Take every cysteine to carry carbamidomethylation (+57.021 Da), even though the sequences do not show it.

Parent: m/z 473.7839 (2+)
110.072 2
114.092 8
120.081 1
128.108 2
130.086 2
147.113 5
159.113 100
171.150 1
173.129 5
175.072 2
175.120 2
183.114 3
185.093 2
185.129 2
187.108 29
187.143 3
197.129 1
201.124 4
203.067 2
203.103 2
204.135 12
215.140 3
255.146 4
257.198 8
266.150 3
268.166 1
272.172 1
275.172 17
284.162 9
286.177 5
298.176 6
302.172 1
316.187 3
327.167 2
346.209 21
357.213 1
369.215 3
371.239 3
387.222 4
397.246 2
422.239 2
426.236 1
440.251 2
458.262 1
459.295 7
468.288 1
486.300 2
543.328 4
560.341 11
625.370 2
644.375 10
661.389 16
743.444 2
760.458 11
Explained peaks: y1 = 147.113; y2 = 204.135; y3 = 275.172; y4 = 346.209; y5 = 459.295; y6 = 560.341; y7 = 661.389; y8 = 760.458; b2 = 187.108; b3 = 286.177; b4 = 387.222; y1-NH3 = 130.086; b3-H2O = 268.166; b4-H2O = 369.215; a2 = 159.113; internal-VT-CO = 173.129; internal-VT-H2O = 183.114; internal-TT-H2O = 185.093; internal-IA = 185.129; internal-TI-CO = 187.143; internal-TI-H2O = 197.129; internal-VT = 201.124; internal-TT = 203.103; internal-TI = 215.140; internal-VTT-H2O = 284.162; internal-TTI-H2O = 298.176; internal-VTT = 302.172; internal-TTI = 316.187; internal-TIAA = 357.213
Putative IDs:
* SVVTTIAAGK (near certain, 99%)
Formula: C41H75N11O14
Theoretical neutral mass: 945.5495 Da
Cleavages seen: 8 of 9
Residues whose order the peaks leave open: S1-V2

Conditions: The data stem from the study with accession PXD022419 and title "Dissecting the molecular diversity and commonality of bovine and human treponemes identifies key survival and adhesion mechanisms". Experimental condition: material: cell pellet. Enzymatic digestion was performed using trypsin. Tandem mass spectra were obtained on Q Exactive.